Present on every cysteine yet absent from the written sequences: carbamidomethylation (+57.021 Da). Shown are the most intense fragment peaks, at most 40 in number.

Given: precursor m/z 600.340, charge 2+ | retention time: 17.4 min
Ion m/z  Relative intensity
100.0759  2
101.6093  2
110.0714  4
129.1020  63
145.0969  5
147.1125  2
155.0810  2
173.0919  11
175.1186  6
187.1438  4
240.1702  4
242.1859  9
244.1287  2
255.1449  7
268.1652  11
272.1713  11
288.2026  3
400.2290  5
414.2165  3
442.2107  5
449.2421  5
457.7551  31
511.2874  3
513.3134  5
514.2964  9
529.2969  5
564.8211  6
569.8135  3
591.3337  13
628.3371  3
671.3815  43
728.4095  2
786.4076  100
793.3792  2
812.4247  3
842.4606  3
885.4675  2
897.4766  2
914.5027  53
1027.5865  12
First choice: ATIKDASLQPR, 99%
Modifications: none
Calculated mass: 1198.6670 Da
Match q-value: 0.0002
Protein match: E3 ubiquitin-protein ligase RNF114 (RNF114, Q9Y508)
Species: Homo sapiens
Neutral mass: 1198.665 Da
Order taken from the database: A6-S7
Labelled peaks:
  145.0969 a2
  155.0810 b2-H2O
  173.0919 b2
  175.1186 y1
  242.1859 int(IK)
  244.1287 int(KD)
  255.1449 y2-NH3
  268.1652 b3-H2O
  272.1713 y2
  400.2290 y3
  449.2421 y8-NH3²⁺
  457.7551 y8²⁺
  511.2874 b5-H2O
  513.3134 y4
  514.2964 y9²⁺
  529.2969 b5
  564.8211 y10²⁺
  591.3337 p-H2O²⁺
  671.3815 y6
  786.4076 y7
  897.4766 y8-NH3
  914.5027 y8
  1027.5865 y9

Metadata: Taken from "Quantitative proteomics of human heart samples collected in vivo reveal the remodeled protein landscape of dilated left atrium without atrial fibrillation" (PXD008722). This sample is of Homo sapiens origin. The sample: material: right atrium biopsy; clinical group: mitral valve regurgitation; fraction: 3. Proteolysis: trypsin. Measured on Q Exactive (HCD).